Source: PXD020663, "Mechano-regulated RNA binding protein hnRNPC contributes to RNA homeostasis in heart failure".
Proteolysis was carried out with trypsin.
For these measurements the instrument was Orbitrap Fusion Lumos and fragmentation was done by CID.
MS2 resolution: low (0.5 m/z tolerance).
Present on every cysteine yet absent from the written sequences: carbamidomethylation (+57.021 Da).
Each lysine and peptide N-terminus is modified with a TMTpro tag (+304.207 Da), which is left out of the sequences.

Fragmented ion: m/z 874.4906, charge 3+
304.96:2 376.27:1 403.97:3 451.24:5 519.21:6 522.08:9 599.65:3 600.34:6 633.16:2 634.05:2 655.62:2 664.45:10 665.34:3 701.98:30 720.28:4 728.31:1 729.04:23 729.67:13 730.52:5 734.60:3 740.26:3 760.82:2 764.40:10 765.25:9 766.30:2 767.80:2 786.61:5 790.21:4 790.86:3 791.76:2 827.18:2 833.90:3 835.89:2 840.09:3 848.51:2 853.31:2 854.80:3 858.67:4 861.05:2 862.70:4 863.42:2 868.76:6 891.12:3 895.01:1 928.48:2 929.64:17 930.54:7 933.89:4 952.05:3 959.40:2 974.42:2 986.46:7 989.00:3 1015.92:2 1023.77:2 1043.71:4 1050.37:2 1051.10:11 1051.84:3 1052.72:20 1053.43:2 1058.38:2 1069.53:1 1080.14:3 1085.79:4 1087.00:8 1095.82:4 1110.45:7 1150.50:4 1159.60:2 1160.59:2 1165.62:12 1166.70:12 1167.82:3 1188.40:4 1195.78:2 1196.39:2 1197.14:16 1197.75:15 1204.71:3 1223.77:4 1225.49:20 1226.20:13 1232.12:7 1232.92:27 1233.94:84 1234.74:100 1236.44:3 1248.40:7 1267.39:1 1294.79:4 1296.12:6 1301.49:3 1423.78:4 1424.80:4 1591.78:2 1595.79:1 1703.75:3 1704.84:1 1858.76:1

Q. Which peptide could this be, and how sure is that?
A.
1. VDKVDEERYDIEAK, probability 0.99

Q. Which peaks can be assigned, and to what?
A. y1 at 451.24 | b2 at 519.21 | y2 or y6^2 at 522.08 | y7^2 at 599.65 | y8^2 at 664.45 | y12^3 at 701.98 | y9^2 at 729.04 | y4 at 764.40 | y10^2 at 786.61 | b10^2 at 929.64 | b5 at 1165.62 | b6 at 1294.79 | b7 at 1423.78 | b7+i at 1424.80

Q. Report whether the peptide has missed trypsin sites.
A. 2 in total, after K3 and R8.